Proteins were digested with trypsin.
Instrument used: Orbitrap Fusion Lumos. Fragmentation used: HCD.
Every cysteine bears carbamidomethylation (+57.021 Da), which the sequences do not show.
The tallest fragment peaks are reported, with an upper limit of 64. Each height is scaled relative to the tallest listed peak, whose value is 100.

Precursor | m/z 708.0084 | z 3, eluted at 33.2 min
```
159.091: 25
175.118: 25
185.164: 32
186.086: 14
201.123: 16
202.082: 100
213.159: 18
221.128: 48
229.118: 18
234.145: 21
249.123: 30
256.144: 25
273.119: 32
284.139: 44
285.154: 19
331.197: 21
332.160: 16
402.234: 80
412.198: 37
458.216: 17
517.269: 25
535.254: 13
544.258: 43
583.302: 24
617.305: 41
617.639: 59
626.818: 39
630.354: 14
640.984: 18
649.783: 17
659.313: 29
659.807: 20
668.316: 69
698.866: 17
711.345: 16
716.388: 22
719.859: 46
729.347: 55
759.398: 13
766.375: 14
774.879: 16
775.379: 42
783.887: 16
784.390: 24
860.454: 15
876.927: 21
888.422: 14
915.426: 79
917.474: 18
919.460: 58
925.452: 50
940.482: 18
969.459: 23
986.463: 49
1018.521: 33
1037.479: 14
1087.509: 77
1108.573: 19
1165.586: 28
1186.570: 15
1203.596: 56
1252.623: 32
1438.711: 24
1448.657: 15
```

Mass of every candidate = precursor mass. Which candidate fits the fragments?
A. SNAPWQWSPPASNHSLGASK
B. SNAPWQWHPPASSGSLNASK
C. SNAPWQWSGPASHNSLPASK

C

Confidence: firm, 99%
Marked peaks: 159.091: Imm-W, 202.082: b2+, 234.145: y2+, 273.119: b3+, 402.234: y4+, 412.198: int. PWQ, 583.302: y12++, 617.305: y17+++, 617.639: y17+++ isotope, 626.818: y13++, 640.984: y18+++, 711.345: y14-NH3++, 716.388: y7+, 719.859: y14++, 774.879: y15-H2O++, 775.379: y15-NH3++, 783.887: y15++, 784.390: y15++ isotope, 876.927: y16++, 925.452: y17++, 940.482: y9+, 1108.573: y11+, 1165.586: y12+, 1252.623: y13+, 1438.711: y14+